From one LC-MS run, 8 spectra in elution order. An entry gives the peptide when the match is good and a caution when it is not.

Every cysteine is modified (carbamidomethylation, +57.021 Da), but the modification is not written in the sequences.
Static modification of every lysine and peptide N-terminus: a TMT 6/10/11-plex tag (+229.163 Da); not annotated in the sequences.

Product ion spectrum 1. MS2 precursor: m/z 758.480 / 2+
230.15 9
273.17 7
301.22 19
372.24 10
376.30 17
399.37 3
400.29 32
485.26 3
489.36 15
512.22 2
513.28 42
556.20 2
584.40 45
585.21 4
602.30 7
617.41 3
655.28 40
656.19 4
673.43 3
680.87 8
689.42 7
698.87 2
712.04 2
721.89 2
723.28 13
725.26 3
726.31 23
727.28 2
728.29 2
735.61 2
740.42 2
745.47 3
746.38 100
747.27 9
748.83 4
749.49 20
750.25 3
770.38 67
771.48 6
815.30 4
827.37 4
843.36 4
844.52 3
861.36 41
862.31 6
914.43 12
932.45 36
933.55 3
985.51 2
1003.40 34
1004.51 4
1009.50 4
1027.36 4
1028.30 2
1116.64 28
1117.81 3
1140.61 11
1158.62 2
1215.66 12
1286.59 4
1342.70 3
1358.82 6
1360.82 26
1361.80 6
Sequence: AVLAAN(deam)GSILK - high
Fragment assignments:
273.17,a1
301.22,b1
372.24,a2
376.30,y1
400.29,b2
485.26,a3
489.36,y2
513.28,b3
556.20,a4
584.40,b4
585.21,b4 isotope
602.30,y3
655.28,b5
656.19,b5 isotope
689.42,y4
728.29,y5-H2O
746.38,y5
747.27,y5 isotope
749.49,p-H2O++
770.38,b6
771.48,b6 isotope
827.37,b7
843.36,y6-H2O
861.36,y6
862.31,y6 isotope
914.43,b8
932.45,y7
933.55,y7 isotope
985.51,y8-H2O
1003.40,y8
1004.51,y8 isotope
1009.50,b9-H2O
1027.36,b9
1028.30,b9 isotope
1116.64,y9
1117.81,y9 isotope
1140.61,b10
1215.66,y10

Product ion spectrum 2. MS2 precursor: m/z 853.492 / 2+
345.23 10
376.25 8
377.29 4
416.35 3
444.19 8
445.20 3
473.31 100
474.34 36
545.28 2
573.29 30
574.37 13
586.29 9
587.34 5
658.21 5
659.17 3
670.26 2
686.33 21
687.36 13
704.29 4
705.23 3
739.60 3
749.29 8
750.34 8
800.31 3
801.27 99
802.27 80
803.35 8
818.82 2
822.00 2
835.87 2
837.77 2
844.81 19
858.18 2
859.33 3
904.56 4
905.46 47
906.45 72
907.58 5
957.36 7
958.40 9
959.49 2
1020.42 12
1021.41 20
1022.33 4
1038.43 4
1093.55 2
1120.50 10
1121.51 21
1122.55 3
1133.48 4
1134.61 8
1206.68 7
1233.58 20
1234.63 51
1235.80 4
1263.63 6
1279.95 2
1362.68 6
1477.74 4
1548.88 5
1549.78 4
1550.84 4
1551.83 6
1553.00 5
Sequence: DVELN(deam)GVYIPK - high
Fragment assignments:
345.23,b1
376.25,y1
444.19,b2
445.20,b2 isotope
473.31,y2
474.34,y2 isotope
545.28,a3
573.29,b3
574.37,b3 isotope
586.29,y3
658.21,a4
686.33,b4
749.29,y4
801.27,b5
858.18,b6
905.46,y6
957.36,b7
1020.42,y7
1120.50,b8
1133.48,y8
1233.58,b9

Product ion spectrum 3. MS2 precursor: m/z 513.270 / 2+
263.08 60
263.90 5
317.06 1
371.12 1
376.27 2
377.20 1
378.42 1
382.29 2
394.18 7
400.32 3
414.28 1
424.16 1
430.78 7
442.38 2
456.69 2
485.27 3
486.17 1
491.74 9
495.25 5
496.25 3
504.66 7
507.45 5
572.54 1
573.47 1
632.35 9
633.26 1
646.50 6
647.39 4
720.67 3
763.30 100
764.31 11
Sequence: SPAFMPF - high
Fragment assignments:
263.08,y2
394.18,y3
414.28,b2
485.27,b3
486.17,b3 isotope
632.35,b4
633.26,b4 isotope
763.30,b5
764.31,b5 isotope

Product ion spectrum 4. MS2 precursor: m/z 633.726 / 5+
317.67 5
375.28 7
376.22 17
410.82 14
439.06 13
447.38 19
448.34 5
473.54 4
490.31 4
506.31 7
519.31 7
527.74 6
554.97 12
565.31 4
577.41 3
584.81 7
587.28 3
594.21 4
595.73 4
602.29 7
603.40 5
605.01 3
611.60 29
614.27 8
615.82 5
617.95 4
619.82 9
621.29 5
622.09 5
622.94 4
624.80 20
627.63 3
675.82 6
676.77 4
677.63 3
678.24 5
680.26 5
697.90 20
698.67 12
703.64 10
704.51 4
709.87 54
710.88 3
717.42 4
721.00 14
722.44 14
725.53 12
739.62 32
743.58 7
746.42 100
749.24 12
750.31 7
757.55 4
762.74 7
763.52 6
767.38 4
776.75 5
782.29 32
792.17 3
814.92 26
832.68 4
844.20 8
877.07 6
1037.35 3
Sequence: YLQDAGCPVFLYEFQHTPSSFAK with an M+1 precursor - high
Fragment assignments:
376.22,y1
410.82,b5++
447.38,y2
448.34,y2 isotope
506.31,b2
594.21,y3
709.87,y16+++
749.24,b4
782.29,y18+++
1037.35,b7

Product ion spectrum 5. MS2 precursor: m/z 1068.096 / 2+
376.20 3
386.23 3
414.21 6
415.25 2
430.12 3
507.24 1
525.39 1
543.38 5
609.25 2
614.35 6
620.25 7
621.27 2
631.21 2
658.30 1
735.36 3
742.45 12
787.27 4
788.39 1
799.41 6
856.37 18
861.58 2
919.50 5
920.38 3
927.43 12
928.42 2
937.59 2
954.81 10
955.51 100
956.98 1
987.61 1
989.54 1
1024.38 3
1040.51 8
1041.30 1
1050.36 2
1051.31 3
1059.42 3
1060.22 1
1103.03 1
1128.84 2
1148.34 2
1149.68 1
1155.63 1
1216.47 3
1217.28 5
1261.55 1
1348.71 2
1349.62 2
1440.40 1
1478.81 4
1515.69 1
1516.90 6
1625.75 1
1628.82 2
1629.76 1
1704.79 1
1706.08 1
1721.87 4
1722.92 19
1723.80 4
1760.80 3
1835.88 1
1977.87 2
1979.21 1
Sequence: ALPFESINDAIDLMK - high
Fragment assignments:
376.20,y1
386.23,a2
414.21,b2
415.25,b2 isotope
507.24,y2
620.25,y3
621.27,y3 isotope
658.30,b4
735.36,y4
787.27,b5
788.39,b5 isotope
856.37,b6-H2O
919.50,y6
1216.47,b9
1515.69,b12
1628.82,b13
1629.76,b13 isotope
1721.87,y13

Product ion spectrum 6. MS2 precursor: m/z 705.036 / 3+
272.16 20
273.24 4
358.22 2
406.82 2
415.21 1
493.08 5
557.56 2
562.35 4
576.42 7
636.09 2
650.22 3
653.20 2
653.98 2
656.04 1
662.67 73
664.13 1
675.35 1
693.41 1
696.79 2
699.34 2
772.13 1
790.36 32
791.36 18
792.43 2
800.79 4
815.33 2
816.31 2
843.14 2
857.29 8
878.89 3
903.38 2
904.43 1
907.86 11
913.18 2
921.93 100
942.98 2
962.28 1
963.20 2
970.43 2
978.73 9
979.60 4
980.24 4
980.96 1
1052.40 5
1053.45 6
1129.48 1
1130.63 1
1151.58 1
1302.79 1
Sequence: QGFIDLPEFPFGLEPR plus a sodium ion in place of a proton (+21.982 Da), site not determined - fairly high
Fragment assignments:
272.16,y2
562.35,b3
576.42,b8++
662.67,y11++
699.34,p-H2O+++
790.36,b5
791.36,b5 isotope
815.33,y7
878.89,y15++
921.93,b14++
1151.58,b8

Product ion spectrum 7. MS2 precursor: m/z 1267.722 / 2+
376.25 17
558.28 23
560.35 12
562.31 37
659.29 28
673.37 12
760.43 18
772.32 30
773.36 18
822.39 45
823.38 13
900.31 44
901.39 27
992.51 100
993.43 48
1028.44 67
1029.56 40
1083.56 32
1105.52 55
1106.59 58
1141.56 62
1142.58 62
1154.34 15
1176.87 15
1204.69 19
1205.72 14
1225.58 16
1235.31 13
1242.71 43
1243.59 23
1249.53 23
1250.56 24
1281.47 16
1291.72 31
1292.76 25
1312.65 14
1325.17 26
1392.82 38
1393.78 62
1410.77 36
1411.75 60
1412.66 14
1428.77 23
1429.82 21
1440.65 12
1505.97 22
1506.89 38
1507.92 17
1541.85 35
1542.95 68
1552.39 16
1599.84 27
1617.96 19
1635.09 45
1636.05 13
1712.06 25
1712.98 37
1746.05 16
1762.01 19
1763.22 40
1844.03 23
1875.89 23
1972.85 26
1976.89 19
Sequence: AQETLQQ(deam)LTSVLGLMESVK - low; alternatively AQETLQQLTSVLGLMESVK with an M+1 precursor - very low; alternatively AQETLQ(deam)QLTSVLGLMESVK - very low
Fragment assignments for the leading candidate:
376.25,y1
558.28,b3
562.31,y3
659.29,b4
673.37,y4-H2O
772.32,b5
773.36,b5 isotope
822.39,y5
823.38,y5 isotope
900.31,b6
901.39,b6 isotope
992.51,y7
993.43,y7 isotope
1105.52,y8
1204.69,y9
1205.72,y9 isotope
1225.58,b9-H2O
1291.72,y10
1292.76,y10 isotope
1312.65,b10-H2O
1392.82,y11
1411.75,b11-H2O
1412.66,b11-H2O isotope
1505.97,y12
1542.95,b12
1599.84,b13
1617.96,y13-NH3
1635.09,y13
1636.05,y13 isotope
1712.98,b14
1746.05,y14-NH3
1763.22,y14
1844.03,b15
1875.89,y15
1972.85,b16
1976.89,y16

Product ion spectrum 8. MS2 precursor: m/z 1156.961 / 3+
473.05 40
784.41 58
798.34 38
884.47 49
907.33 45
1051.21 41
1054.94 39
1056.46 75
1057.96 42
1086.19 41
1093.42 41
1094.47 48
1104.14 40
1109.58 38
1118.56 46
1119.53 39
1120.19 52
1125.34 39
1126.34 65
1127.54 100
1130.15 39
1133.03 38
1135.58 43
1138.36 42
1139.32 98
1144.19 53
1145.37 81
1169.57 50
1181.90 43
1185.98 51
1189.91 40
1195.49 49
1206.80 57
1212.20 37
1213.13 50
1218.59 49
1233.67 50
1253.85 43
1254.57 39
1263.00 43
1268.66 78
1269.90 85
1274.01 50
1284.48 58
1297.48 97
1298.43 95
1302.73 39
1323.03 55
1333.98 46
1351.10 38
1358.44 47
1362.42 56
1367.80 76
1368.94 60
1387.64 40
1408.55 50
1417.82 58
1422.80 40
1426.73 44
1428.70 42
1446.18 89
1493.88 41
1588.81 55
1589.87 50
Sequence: YNLPIILLVVNNNGIYQGFDADTWEK with an M+1 precursor - medium
Fragment assignments:
907.33,y5
1051.21,y16++
1056.46,b7
1086.19,b17++
1093.42,y7
1169.57,b8
1206.80,y19++
1263.00,y20++
1268.66,b9
1297.48,y9
1298.43,y9 isotope
1367.80,b10
1368.94,b10 isotope

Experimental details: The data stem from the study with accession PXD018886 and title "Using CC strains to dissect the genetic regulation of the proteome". The biological material was derived from Mus musculus. Sample details: material: liver; strain: Collaborative Cross inbred strains (mixed); mixed: 10 Collaborative Cross mice of both sexes plus pooled reference channel. Digestion protease: trypsin. Note that the data were acquired on Orbitrap Fusion Lumos with CID fragmentation. MS2 resolution: low (0.5 m/z tolerance).